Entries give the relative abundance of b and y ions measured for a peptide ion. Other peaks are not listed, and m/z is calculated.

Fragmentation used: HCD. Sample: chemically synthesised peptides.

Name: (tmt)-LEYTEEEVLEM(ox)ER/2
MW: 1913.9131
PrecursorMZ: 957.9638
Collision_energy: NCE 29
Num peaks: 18
175.119 59 y1
304.162 18 y2
343.254 65 b1
451.197 12 y3
472.297 82 b2
635.360 41 b3
736.408 29 b4
792.392 6 y6
865.450 41 b5
994.493 47 b6
1050.477 6 y8
1123.536 100 b7
1222.604 76 b8
1280.568 12 y10
1335.688 35 b9
1443.631 12 y11
1464.731 35 b10
1572.673 12 y12

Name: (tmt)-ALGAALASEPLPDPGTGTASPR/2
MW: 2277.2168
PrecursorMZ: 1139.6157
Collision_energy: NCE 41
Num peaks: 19
175.119 7 y1
272.172 15 y2
301.207 61 b1
359.204 5 y3
414.291 26 b2
430.241 4 y4
471.313 36 b3
531.289 2 y5
542.350 47 b4
588.310 4 y6
613.387 46 b5
689.358 1 y7
726.471 19 b6
746.379 1 y8
797.508 11 b7
843.432 100 y9
884.540 5 b8
1013.583 3 b9
1265.648 2 y13

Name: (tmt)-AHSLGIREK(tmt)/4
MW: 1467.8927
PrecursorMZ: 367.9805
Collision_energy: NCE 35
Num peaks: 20
219.637 41 b2++
263.153 17 b3++
301.207 51 b1
319.695 3 b4++
331.213 4 y3++
348.206 6 b5++
365.215 19 b8+++
376.276 19 y1
387.755 4 y4++
390.238 4 y8+++
404.748 2 b6++
416.266 100 y5++
438.266 34 b2
472.808 49 y6++
505.318 10 y2
516.324 63 y7++
525.298 9 b3
584.854 2 y8++
638.382 1 b4
695.404 3 b5

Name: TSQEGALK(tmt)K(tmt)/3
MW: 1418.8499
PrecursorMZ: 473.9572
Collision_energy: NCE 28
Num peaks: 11
189.087 9 b2
317.146 3 b3
367.270 22 y2++
376.276 12 y1
423.812 29 y3++
446.188 6 b4
459.331 14 y4++
487.842 100 y5++
552.363 86 y6++
616.392 37 y7++
659.908 5 y8++